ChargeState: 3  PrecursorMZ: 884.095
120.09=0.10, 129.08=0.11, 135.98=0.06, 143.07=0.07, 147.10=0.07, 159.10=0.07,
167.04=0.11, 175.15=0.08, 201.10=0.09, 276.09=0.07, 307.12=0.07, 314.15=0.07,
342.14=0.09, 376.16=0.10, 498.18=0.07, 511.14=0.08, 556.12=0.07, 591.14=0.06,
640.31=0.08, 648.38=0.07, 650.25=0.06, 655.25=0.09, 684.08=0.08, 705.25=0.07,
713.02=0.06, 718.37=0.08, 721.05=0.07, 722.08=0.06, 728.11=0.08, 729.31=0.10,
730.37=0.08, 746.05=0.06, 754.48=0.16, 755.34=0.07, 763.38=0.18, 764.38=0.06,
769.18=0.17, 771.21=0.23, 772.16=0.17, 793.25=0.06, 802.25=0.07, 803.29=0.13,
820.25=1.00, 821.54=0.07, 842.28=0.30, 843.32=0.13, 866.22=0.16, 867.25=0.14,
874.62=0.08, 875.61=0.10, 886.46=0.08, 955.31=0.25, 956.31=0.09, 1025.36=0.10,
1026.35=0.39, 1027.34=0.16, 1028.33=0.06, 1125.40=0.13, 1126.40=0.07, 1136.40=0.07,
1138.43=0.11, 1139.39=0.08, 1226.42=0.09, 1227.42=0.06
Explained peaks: 175.15 y1, 498.18 y3, 684.08 y4, 771.21 y5, 842.28 y6, 955.31 y7, 1026.35 y8, 1125.40 y9, 1226.42 y10, 376.16 b3, 1025.36 b8, 1138.43 b9, 763.38 b13^2, 650.25 b5-NH3, 754.48 b13-H2O^2, 201.10 a2, 511.14 a4, 120.09 imm F, 135.98 imm Y, 843.32 y6 M+1, 956.31 y7 M+1, 1027.34 y8 M+1, 1126.40 y9 M+1, 1139.39 b9 M+1, 1227.42 y10 M+1
Candidate: DIM(ox)YKPNFISAQTVALASE(cam)YC(cam)R, probability 0.75; anything else, probability 0.25
Observed mass: 2649.263 Da

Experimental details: Sample species: Exaiptasia diaphana. The sample: material: host tissue fraction (symbionts removed). Peptides were generated by digestion with trypsin. Note that the data were acquired on Orbitrap Fusion Lumos with HCD fragmentation. Expect fragment mass errors of up to 0.5 m/z.